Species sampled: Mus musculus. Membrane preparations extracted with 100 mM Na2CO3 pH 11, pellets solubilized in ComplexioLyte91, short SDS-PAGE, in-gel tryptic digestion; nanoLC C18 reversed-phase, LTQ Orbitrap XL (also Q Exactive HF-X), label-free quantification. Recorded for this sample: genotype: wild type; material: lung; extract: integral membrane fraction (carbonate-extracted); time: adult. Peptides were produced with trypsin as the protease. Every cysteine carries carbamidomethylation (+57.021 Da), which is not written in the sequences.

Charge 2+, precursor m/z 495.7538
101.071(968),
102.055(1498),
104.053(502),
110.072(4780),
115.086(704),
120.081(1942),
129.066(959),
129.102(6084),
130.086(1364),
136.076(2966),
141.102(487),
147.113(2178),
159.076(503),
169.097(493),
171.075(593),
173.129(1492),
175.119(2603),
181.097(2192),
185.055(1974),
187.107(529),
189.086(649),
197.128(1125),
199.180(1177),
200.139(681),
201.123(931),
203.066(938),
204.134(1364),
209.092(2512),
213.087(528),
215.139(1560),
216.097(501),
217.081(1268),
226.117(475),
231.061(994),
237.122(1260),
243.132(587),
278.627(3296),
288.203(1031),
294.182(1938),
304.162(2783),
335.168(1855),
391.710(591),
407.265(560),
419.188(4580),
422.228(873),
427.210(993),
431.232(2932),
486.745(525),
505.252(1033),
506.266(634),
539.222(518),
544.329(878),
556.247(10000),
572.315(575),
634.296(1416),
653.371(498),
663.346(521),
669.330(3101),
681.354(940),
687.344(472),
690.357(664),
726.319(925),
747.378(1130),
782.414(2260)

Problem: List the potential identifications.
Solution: [-17.0265]-QPLLHDRE - 99%

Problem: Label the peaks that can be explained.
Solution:
Q immonium	101.071
E immonium	102.055
H immonium	110.072
a2	181.097
b2	209.092
y4(2+)	278.627
a3	294.182
y2	304.162
y5(2+)	335.168
y6(2+)	391.710
y3	419.188
b7(2+)	422.228
y7-18(2+)	431.232
p-18(2+)	486.745
y4-17	539.222
y4	556.247
b5	572.315
y5	669.330
b6	687.344
y6	782.414